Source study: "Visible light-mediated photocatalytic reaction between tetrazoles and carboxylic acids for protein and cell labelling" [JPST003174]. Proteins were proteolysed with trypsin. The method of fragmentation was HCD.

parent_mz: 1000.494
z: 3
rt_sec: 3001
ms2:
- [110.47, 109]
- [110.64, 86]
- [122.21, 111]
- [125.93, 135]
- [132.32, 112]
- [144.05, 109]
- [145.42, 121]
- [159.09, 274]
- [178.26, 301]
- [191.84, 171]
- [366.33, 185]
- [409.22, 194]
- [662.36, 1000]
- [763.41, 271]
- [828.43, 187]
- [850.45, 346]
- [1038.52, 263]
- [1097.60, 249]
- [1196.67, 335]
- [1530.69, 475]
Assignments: 409.22 -> y3 | 662.36 -> y6 | 763.41 -> y7 | 850.45 -> y8 | 1038.52 -> y10 | 1530.69 -> y15 | 828.43 -> b7 | 1196.67 -> b11 | 159.09 -> immonium W
Assignment: [+57.0215]-KNGAWTLVGIVSWGSSTC[+57.0215]STSTPGVYAR
P(correct): 0.20
Competing matches: K[+57.0215]NGAWTLVGIVSWGSSTC[+57.0215]STSTPGVYAR (prob. 0.15)
The fragments leave the site open.